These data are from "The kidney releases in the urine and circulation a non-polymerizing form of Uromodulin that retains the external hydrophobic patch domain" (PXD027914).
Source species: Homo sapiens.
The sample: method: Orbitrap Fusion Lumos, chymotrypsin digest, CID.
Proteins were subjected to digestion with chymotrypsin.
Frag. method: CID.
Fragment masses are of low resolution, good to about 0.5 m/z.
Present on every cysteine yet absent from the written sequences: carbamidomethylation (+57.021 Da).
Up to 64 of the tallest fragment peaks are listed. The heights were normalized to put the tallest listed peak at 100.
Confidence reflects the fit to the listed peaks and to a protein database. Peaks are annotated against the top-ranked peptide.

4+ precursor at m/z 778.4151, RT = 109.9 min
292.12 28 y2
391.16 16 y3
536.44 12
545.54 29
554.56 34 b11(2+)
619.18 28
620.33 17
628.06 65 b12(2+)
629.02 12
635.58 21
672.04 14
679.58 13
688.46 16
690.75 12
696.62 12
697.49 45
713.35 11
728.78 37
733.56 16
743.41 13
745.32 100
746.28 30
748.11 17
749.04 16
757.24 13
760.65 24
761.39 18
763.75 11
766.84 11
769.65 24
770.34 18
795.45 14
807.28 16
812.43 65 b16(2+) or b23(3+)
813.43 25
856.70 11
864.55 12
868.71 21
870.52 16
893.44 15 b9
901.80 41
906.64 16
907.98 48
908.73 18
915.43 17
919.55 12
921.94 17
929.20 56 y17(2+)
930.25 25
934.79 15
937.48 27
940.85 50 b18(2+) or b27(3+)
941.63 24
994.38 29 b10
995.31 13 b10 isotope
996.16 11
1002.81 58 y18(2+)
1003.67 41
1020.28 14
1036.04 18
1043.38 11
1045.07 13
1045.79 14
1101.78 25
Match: GQPKANPTVTLFPPSSEELQANKATLVCL - 90%
Calculated mass: 3109.6118 Da; Mass error: +6.3 ppm; Matched intensity: 28%; Bonds covered: 6 of 28; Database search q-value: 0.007; Measured neutral mass: 3109.631 Da; Residues the ladder does not order: G1-V9, P13-L26, C28-L29